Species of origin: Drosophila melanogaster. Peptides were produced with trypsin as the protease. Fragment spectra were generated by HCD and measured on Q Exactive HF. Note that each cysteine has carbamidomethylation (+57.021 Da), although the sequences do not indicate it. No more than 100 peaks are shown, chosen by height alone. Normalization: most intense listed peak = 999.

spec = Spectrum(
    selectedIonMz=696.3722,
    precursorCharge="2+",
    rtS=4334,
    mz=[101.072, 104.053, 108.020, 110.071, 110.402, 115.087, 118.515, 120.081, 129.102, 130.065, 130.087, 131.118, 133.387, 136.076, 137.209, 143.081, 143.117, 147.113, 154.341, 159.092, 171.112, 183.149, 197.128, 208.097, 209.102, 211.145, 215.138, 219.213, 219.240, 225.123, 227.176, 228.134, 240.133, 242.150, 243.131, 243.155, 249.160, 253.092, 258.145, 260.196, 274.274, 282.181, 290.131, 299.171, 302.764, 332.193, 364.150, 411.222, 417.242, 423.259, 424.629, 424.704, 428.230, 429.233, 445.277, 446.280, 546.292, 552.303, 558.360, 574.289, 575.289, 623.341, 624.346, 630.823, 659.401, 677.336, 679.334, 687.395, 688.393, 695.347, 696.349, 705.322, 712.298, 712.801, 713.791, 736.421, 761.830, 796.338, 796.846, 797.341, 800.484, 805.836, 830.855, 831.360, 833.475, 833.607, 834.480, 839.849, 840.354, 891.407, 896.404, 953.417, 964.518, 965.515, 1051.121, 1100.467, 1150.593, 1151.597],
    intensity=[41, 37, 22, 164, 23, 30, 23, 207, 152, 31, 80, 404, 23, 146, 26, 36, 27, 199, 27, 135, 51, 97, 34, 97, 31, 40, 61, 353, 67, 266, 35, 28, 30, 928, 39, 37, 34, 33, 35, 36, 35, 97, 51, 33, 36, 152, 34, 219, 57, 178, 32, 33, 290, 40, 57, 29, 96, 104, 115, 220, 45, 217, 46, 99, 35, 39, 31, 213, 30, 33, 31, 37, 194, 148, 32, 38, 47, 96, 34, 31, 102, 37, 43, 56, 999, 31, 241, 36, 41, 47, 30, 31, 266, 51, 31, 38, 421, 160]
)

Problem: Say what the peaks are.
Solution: 147.11 = y1 +K | 260.20 = y2 +L | 423.26 = y3 +Y | 552.30 = y4 +E | 623.34 = y5 +A | 736.42 = y6 +I | 833.48 = y7 +P | 417.24 = y7++ | 964.52 = y8 +M | 1150.59 = y9 +W | 242.15 = b2 +IQ | 428.23 = b3 +W | 129.10 = y1-H2O | 130.09 = y1-NH3 | 630.82 = y10-H2O++ | 225.12 = b2-NH3 | 183.15 = internal PI-CO | 211.15 = internal PI | 282.18 = internal PIA | 364.15 = internal AEY | 411.22 = internal PIAE | 574.29 = internal PIAEY | 101.07 = Q immonium | 104.05 = M immonium | 136.08 = Y immonium | 159.09 = W immonium | 243.16 = b2 isotope | 429.23 = b3 isotope | 575.29 = internal PIAEY isotope | 624.35 = y5 isotope | 834.48 = y7 isotope | 965.52 = y8 isotope | 1151.60 = y9 isotope

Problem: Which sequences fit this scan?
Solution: IQWMPIAEYLK
Match confidence: near certain
Alternatives: none

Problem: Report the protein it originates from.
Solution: GH03273p (CG8128, Q961V9), residues 262 to 272; it is shared, with other genes numbering 1.

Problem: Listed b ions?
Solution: b2 and b3.